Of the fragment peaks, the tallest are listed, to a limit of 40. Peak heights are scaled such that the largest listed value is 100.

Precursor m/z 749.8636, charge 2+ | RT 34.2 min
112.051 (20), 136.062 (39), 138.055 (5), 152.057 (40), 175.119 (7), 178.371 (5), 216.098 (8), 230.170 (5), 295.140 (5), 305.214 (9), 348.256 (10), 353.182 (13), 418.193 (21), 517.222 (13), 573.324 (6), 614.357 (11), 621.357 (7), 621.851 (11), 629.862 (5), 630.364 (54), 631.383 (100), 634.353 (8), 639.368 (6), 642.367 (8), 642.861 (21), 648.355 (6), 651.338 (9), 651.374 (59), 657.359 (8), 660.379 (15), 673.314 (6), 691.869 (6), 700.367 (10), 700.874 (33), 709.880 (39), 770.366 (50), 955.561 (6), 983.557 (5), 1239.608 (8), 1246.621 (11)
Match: [TMTpro]-SRT[Phospho]PPSAPSQS (40%); [TMTpro]-S[Phospho]RTPPSAPSQS (30%); another sequence or form (30%)
Localization is not certain.
Matched peaks for the leading candidate: 216.098 -> y2-H2O | 305.214 -> whole tag | 353.182 -> int(PPSA) | 418.193 -> y4 | 631.383 -> b3-H3PO4 | 648.355 -> b10-H3PO4(2+) | 673.314 -> y7 | 700.874 -> precursor-H3PO4(2+) | 770.366 -> y8 | 983.557 -> b7-H3PO4

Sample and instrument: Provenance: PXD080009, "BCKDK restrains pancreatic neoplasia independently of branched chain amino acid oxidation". Sample source (organism): Mus musculus. Recorded for this sample: material: pancreas tissue; extract: phosphopeptide enrichment (Fe-NTA). Peptides were produced with trypsin as the protease. Instrument: Orbitrap Fusion Lumos, HCD.